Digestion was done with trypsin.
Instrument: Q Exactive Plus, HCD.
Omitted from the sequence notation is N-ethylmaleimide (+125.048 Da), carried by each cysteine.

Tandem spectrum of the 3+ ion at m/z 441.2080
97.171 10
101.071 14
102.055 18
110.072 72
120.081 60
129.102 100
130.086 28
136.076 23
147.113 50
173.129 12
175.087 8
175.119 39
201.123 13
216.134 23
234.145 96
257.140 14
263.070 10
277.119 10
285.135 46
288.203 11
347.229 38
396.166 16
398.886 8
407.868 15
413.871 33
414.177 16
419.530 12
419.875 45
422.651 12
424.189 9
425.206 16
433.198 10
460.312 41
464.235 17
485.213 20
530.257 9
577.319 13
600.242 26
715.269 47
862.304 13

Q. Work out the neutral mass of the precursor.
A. 1320.602 Da, found by subtracting 1.00728 from the m/z and multiplying the difference by 3.

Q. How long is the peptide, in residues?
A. 11 amino acid residues.

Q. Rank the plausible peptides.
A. HFEADDM(ox)LISK
Estimated probability: 99%

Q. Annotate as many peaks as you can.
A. y1 +K = 147.11; y2 +S = 234.15; y3 +I = 347.23; y4 +L = 460.31; b2 +HF = 285.14; b3 +E = 414.18; b4 +A = 485.21; b5 +D = 600.24; b6 +D = 715.27; b7 +M(ox) = 862.30; y1-H2O = 129.10; y1-NH3 = 130.09; y2-H2O = 216.13; b3-H2O = 396.17; b7-H2O 2+ = 422.65; a2 = 257.14; p-CH4SO 3+ = 419.88; IS-CO internal = 173.13; IS internal = 201.12; DM(ox) internal = 263.07; FE internal = 277.12; imm E = 102.06; imm H = 110.07; imm F = 120.08

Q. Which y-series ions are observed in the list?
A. y1, y2, y3 and y4.